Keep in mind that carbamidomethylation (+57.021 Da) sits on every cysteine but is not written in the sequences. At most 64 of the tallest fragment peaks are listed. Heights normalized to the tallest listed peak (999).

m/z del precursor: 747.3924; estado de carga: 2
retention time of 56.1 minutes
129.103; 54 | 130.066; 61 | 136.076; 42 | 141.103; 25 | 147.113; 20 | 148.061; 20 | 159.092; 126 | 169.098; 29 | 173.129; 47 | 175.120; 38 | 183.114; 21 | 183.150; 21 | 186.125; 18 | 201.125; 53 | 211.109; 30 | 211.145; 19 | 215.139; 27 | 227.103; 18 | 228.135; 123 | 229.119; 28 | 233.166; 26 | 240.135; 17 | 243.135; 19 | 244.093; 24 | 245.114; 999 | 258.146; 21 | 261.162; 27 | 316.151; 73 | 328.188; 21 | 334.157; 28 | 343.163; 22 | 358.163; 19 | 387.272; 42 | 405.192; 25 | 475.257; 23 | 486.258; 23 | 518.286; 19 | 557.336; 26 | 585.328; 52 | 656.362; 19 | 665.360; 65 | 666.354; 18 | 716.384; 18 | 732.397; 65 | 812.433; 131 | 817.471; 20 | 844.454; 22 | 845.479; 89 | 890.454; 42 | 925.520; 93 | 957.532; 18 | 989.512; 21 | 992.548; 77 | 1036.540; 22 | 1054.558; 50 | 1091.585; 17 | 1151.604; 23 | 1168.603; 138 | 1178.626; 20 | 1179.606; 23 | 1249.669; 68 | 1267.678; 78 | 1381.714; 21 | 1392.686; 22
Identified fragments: y1 at 148.061, y2 at 245.114, y3 at 316.151, b2 at 258.146, b4 at 486.258, b5 at 585.328, b6 at 732.397, b7 at 845.479, b8 at 992.548, b9 at 1178.626, b10 at 1249.669, y2-H2O at 227.103, b2-H2O at 240.135, a5 at 557.336, int AP-CO at 141.103, int AP at 169.098, int DL-CO at 201.125, int DL at 229.119, int FI-CO at 233.166, int FI at 261.162, int DLV at 328.188, int FW at 334.157, int EDL at 358.163, int FWA at 405.192, int DLVF at 475.257, immonium W at 159.092
First choice: KEDLVFIFWAPE (99%)
Molecular formula: C74H104N14O19
Calculated monoisotopic mass: 1492.7602 Da
Intensity explained: 57%
Bonds covered: 9 of 11
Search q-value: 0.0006
Order taken from the database: K1-E2, D3-L4

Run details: The biological material was derived from Homo sapiens. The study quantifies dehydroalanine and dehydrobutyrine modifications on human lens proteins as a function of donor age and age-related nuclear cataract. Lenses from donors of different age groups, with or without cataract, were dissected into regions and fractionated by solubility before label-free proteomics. Sample details: material: lens fiber cells; extract: urea-insoluble fraction; lens region: inner nucleus. The protein sample was treated with trypsin for digestion. The mass spectrometer used was Q Exactive, with HCD as the fragmentation method.